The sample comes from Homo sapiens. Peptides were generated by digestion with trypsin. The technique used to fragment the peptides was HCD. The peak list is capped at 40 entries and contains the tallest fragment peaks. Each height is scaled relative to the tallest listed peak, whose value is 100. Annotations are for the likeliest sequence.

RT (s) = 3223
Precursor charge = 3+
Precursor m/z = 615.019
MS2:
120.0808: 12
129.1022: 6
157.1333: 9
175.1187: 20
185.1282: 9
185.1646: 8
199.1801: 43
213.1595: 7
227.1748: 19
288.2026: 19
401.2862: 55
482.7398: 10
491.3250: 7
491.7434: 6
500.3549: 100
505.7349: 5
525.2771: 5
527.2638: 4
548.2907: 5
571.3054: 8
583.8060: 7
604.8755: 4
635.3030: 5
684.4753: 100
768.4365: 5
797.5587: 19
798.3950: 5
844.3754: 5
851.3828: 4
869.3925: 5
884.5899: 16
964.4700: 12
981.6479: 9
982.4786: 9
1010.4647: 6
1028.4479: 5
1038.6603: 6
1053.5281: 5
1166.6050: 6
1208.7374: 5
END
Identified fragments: 175.1187 is y1 +R | 288.2026 is y2 +L | 401.2862 is y3 +L | 500.3549 is y4 +V | 684.4753 is y6 +AL | 797.5587 is y7 +L | 884.5899 is y8 +S | 981.6479 is y9 +P | 491.3250 is y9(2+) | 1038.6603 is y10 +G | 227.1748 is b2 +LI | 1208.7374 is y12-H2O | 604.8755 is y12-H2O(2+) | 798.3950 is b8-CH4SO | 982.4786 is b10-CH4SO | 1166.6050 is b12-CH4SO | 199.1801 is a2 | 157.1333 is LA-CO internal | 185.1282 is LA internal | 185.1646 is LV-CO internal | 213.1595 is LV internal
Likeliest peptide: LIENM(+15.99)TSGPSLALVLLR
Confidence: probable, 90%
Chemical formula: C81H143N21O25S | Calculated mass: 1842.0285 Da | Matched intensity: 80% | Backbone bonds with an ion: 10 of 16 | Stretches of unproven order: E3-S7, A12-L13